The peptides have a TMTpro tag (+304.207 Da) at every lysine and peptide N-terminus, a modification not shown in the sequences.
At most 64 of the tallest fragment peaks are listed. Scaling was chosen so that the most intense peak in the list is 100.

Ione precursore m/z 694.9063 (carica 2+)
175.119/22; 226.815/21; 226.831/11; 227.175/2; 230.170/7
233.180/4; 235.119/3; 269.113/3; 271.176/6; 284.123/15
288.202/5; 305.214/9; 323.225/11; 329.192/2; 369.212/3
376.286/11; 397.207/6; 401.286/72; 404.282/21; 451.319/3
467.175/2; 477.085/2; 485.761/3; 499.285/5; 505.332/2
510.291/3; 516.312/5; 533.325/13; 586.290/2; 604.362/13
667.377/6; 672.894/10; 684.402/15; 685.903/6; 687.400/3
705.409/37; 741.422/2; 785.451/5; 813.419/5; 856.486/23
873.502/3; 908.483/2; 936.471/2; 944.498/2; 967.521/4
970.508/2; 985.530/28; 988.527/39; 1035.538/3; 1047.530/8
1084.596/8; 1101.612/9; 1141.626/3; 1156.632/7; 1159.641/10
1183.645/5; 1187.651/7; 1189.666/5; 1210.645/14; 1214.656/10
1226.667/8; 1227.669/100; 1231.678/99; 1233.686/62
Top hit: VEATPADILR
Confidence: confident
Mods: only the fixed ones; Elemental formula: C55[13C]7H106N14[15N]2O19; Calculated monoisotopic mass: 1387.7996 Da; Precursor mass error: -1.1 ppm; Intensity explained: 47%; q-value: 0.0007; Source protein: NAD-dependent malic enzyme (maeA, Q6MJE4); Residues: 423-432; Order taken from the database: P5-A6
Peak identities: 175.119 y1+ | 227.175 int(IL) | 271.176 y2-NH3+ | 284.123 int(PAD) | 288.202 y2+ | 305.214 tag ion | 376.286 a1+ | 397.207 int(PADI) | 401.286 y3+ | 404.282 b1+ | 499.285 y4-NH3+ | 505.332 a2+ | 510.291 int(PADIL) | 516.312 y4+ | 533.325 b2+ | 604.362 b3+ | 667.377 y6-NH3+ | 684.402 y6+ | 685.903 precursor-H2O++ | 687.400 b4-H2O+ | 705.409 b4+ | 785.451 y7+ | 856.486 y8+ | 873.502 b6+ | 967.521 y9-H2O+ | 970.508 b7-H2O+ | 985.530 y9+ | 988.527 b7+ | 1101.612 b8+

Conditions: Sampled organism(s): Bdellovibrio bacteriovorus HD100. Conditions of this sample: strain: HD100 and K-12 MG1655; material: cell pellet; genotype: wild type; medium: Ca/HEPES buffer. The digesting enzyme was trypsin. Data acquired on Orbitrap Fusion Lumos.